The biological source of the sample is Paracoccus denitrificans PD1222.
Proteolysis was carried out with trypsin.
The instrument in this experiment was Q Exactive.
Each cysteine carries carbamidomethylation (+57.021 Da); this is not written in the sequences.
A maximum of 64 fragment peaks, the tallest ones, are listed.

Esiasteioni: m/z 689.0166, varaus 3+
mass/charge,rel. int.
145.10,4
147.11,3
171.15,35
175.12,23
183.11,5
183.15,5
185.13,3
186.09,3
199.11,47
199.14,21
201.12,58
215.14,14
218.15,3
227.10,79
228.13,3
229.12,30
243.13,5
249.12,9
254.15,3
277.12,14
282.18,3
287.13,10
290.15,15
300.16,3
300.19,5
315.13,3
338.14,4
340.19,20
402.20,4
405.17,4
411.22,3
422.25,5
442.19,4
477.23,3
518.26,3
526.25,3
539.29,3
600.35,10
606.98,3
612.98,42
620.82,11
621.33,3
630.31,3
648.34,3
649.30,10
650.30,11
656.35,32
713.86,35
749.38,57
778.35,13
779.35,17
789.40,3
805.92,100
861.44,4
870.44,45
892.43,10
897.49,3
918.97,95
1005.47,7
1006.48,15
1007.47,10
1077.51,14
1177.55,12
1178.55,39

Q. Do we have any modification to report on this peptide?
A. No, none to report.

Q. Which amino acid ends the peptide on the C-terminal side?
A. Arginine, symbol R.

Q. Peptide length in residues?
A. Residue count: 18.

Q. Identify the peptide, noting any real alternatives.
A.
- VEPELADAYYASRPLQSR | 0.99

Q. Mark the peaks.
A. {"175.12": "y1", "185.13": "int. LA", "199.11": "int. EP-CO", "201.12": "a2", "215.14": "int. EL-CO", "227.10": "int. EP", "229.12": "b2", "243.13": "int. EL", "300.16": "int. LAD", "340.19": "int. PEL", "411.22": "int. PELA", "526.25": "int. PELAD", "600.35": "y5", "612.98": "y16^3+", "620.82": "y10^2+", "656.35": "y11^2+", "713.86": "y12^2+", "749.38": "y13^2+", "805.92": "y14^2+", "861.44": "y15-H2O^2+", "870.44": "y15^2+", "897.49": "y8-NH3", "918.97": "y16^2+"}
Another precursor seems to contribute: VVTANLEMIDDR (2+), giving b2 199.14, y2 290.15, b3 300.19, y3 405.17, y4 518.26, y5 649.30, y6 778.35, y8 1005.47, y10 1177.55